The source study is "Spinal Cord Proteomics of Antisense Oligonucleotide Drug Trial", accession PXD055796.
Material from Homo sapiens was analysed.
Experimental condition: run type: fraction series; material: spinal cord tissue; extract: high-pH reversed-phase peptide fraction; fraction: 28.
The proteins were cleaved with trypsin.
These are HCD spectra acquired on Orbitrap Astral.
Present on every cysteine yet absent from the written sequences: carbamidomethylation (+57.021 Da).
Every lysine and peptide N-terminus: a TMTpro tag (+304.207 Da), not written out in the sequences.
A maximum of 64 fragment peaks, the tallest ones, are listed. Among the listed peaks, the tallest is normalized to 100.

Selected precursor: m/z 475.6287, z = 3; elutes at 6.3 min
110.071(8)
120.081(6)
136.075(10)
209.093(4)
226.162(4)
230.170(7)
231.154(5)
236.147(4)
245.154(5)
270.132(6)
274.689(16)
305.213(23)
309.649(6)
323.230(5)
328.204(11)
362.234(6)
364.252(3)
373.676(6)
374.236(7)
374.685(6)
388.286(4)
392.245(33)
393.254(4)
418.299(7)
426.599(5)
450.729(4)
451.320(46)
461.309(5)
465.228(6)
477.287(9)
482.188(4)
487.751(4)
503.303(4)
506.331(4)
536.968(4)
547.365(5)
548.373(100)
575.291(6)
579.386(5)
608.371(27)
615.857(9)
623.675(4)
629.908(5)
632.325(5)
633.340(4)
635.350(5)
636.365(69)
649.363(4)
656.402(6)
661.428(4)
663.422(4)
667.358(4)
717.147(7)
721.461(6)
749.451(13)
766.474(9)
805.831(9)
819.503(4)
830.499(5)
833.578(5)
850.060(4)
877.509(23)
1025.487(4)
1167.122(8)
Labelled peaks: 451.320 is y1 +K; 226.162 is y1(2+); 548.373 is y2 +P; 274.689 is y2(2+); 392.245 is b1 +S; 636.365 is b3 +PF; 749.451 is b4 +L; 877.509 is b5 +Q; 364.252 is a1; 608.371 is a3; 120.081 is imm. F; 305.213 is intact tag
Best match: SPFLQPK (90%)
Monoisotopic mass: 1423.8684 Da
Cleavages seen: 5 of 6
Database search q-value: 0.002
Protein match: FYVE and coiled-coil domain-containing protein 1 (FYCO1, Q9BQS8)
Position in protein: 139-145
Species: Homo sapiens
Order taken from the database: P2-F3